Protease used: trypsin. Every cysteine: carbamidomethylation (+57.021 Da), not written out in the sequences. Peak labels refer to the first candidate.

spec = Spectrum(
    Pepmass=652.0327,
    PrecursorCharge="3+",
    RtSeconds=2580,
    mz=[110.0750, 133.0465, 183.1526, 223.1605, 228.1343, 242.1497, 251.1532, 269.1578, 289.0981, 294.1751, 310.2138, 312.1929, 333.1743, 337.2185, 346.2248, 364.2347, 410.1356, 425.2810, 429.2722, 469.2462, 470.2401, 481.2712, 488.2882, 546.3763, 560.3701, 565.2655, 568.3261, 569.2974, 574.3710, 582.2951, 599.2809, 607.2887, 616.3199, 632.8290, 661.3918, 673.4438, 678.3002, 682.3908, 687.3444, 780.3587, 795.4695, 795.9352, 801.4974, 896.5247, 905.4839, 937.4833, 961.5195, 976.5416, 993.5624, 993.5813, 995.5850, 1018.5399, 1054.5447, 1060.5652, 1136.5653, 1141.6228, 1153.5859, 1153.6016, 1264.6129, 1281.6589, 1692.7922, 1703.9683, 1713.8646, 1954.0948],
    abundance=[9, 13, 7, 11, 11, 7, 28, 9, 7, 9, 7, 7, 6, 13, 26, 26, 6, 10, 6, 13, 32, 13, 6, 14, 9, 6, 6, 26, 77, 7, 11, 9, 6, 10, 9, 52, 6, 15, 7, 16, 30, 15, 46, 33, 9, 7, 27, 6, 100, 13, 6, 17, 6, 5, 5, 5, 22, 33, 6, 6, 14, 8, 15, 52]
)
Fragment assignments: 333.1743: y3; 470.2401: y4; 569.2974: y5; 682.3908: y6; 795.4695: y7; 896.5247: y8; 993.5813: y9; 1153.6016: y10; 1281.6589: y11; 795.9352: y14++; 1703.9683: y15; 251.1532: b2; 364.2347: b3; 574.3710: b5; 673.4438: b6; 337.2185: b6++; 801.4974: b7; 961.5195: b8; 481.2712: b8++; 976.5416: y9-NH3; 488.2882: y9-H2O++; 1136.5653: y10-NH3; 1264.6129: y11-NH3; 632.8290: y11-NH3++; 346.2248: b3-H2O; 1141.6228: b10-H2O; 110.0750: a1; 223.1605: a2; 546.3763: a5; 1954.0948: p; 228.1343: internal VQ; 289.0981: internal QC; 310.2138: internal PLV; 312.1929: internal PTL; 425.2810: internal PTLI; 133.0465: immonium C(cam)
Sequence: HLLPLVQCPTLIVHGEK (prob. 0.99)
Modifications: only the fixed ones
Formula: C89H148N24O23S
Explained intensity: 67%
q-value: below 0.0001
Observed mass: 1953.076 Da
Stretches of unproven order: H1-L2, P4-L5, G15-K17